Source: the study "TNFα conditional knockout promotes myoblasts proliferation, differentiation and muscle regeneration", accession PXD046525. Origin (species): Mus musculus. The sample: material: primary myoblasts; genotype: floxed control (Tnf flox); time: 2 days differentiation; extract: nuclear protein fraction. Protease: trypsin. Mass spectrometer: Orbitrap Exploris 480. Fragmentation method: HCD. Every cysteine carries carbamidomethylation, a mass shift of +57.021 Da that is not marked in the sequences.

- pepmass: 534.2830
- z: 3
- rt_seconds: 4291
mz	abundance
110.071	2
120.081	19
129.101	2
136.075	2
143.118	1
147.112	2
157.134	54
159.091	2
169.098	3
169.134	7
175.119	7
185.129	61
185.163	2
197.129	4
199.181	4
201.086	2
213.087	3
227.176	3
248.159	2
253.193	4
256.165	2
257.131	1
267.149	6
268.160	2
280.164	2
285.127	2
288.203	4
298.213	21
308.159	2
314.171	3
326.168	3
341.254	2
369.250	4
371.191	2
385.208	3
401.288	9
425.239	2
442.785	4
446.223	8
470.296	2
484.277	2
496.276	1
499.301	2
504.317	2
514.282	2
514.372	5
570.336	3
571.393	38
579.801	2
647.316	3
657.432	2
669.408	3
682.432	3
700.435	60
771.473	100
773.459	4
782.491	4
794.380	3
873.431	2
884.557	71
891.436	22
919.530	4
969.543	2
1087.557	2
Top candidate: ETIVAPVPFDFTHK (probable, 90%)
Calculated monoisotopic mass: 1599.8297 Da | Intensity explained: 14% | Bonds covered: 6 of 13 | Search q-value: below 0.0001 | Protein: Elongation factor G, mitochondrial (Gfm1, Q8K0D5) | Taxon: Mus musculus | Order not shown by the fragments: E1-V4, P6-V7, D10-H13
Explained peaks: 110.07 is H immonium | 120.08 is F immonium | 129.10 is y1-H2O | 147.11 is y1 | 213.09 is b2-H2O | 267.15 is y2-NH3 | 326.17 is b3-H2O | 425.24 is b4-H2O | 446.22 is y7^2+ | 496.28 is b5-H2O | 514.28 is b5 | 579.80 is y10^2+ | 647.32 is y5 | 794.38 is y6 | 873.43 is y7-H2O | 891.44 is y7 | 1087.56 is y9
Likely interfering peptide: ALLAEGIILR (2+), giving 175.12 is y1 | 185.13 is b2 | 288.20 is y2 | 298.21 is b3 | 369.25 is b4 | 401.29 is y3 | 514.37 is y4 | 571.39 is y5 | 700.44 is y6 | 771.47 is y7 | 884.56 is y8